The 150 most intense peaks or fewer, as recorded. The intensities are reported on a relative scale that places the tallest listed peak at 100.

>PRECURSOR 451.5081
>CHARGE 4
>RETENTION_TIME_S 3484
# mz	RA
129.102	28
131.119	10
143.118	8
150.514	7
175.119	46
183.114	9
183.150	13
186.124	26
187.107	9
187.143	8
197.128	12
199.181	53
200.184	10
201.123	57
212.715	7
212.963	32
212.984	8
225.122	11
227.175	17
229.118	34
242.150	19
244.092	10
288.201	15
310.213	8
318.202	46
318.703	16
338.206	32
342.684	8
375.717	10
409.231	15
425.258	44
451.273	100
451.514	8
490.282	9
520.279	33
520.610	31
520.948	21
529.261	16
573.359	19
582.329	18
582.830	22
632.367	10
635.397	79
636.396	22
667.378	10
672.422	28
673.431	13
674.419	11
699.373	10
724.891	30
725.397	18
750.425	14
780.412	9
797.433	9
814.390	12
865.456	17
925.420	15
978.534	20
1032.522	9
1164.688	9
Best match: ILQDAVGKLDDPLHLR (99%)
Formula: C80H135N23O24 | Theoretical neutral mass: 1802.0050 Da | Precursor mass error: -1.0 ppm | Matched intensity: 55% | Cleavages seen: 11 of 15 | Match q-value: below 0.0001 | From protein: Huntingtin-interacting protein 1-related protein (HIP1R, A0AAA9TRR7) | Protein positions: 741-756 | Observed mass: 1802.003 Da | Residues the ladder does not order: A5-V6, G7-K8, P12-L13
Matched peaks: y5 (635.397), int. LD-CO (201.123), a2 (199.181), y5^2 (318.202), y1 (175.119), y3 (425.258), int. LD (229.118), b3-NH3 (338.206), y13^2 (724.891), int. GK (186.124), y10^2+i (582.830), y5+i (636.396), y8 (978.534), int. LQ (242.150), y13^2+i (725.397), y10^2 (582.329), b2 (227.175), y7 (865.456), y5^2+i (318.703), y2 (288.201), y6 (750.425), int. QD (244.092), a2+i (200.184), y12^2 (667.378), y6^2 (375.717), y14-NH3^2 (780.412)

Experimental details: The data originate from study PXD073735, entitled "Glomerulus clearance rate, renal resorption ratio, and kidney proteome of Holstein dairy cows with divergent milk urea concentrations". Sample species: Bos taurus. For digestion, trypsin was used. Instrument for these spectra: Q Exactive HF.